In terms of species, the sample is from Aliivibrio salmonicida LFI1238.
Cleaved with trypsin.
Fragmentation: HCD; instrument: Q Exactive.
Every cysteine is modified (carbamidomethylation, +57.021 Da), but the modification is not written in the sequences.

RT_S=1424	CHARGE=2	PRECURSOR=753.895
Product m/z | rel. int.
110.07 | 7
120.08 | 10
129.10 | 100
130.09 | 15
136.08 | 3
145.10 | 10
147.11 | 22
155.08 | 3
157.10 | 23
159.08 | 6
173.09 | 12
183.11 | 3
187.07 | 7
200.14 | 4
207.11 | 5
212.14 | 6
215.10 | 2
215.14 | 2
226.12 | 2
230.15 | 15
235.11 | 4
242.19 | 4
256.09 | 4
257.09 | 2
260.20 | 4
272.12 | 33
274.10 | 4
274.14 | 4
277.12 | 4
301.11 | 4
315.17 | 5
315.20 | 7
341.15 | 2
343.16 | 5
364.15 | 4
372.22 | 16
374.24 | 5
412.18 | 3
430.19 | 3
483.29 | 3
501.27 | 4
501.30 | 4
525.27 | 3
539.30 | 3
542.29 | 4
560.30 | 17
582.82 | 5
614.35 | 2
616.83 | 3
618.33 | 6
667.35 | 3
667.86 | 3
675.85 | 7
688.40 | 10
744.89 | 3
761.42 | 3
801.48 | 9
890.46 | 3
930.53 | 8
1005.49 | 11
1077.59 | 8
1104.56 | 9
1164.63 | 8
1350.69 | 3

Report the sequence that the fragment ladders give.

A precursor at m/z 753.895 with charge 2+ means a neutral mass of 1505.775 Da.

y ladder, starting at 19.018 for water plus a proton, read from the C-terminus:
y1 147.11: +128.09 = K
y2 260.20: +113.09 = L/I
y3 374.24: +114.04 = N
y ion 560.30: +186.06 = possibly W, or A + D, or E + G (order not shown)
y ion 688.40: +128.10 = K
y ion 801.48: +113.08 = L/I
y ion 930.53: +129.05 = E
y ion 1077.59: +147.06 = F
y ion 1164.63: +87.04 = S
y ion 1350.69: +186.06 = possibly W, or A + D, or E + G (order not shown)
Last y -> MH+ (whole peptide): 156.09 = possibly R, or G + V (order not shown)

Beginning at a proton (1.007), read the b ions from the N-terminus:
b ion 157.10: +156.09 = possibly R, or G + V (order not shown)
b ion 272.12: +115.02 = D
b ion 343.16: +71.04 = A
b ion 430.19: +87.03 = S

What the steps support is [gap 156.09]DASFELK[gap 186.06]NLK; they leave the rest open. L is written for L/I.

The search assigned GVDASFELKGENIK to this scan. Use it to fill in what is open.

- GV: calculated 156.090, observed 156.09
- GE: calculated 186.064, observed 186.06
Calculated mass 1505.773 Da; observed 1505.775 Da.

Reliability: 0.99
Assigned peaks: 147.11 -> y1, 260.20 -> y2, 374.24 -> y3, 560.30 -> y5, 688.40 -> y6, 801.48 -> y7, 930.53 -> y8, 1077.59 -> y9, 539.30 -> y9^2+, 1164.63 -> y10, 582.82 -> y10^2+, 618.33 -> y11^2+, 1350.69 -> y12, 675.85 -> y12^2+, 157.10 -> b2, 272.12 -> b3, 343.16 -> b4, 430.19 -> b5, 130.09 -> y1-17, 242.19 -> y2-18, 542.29 -> y5-18, 412.18 -> b5-18, 129.10 -> a2, 315.17 -> a4, 744.89 -> prec-18^2+, 159.08 -> internal-AS, 187.07 -> internal-DA, 207.11 -> internal-SF-28, 215.10 -> internal-VD, 235.11 -> internal-SF, 256.09 -> internal-DAS-18, 274.10 -> internal-DAS, 277.12 -> internal-FE, 301.11 -> internal-GEN, 364.15 -> internal-SFE, 120.08 -> F immonium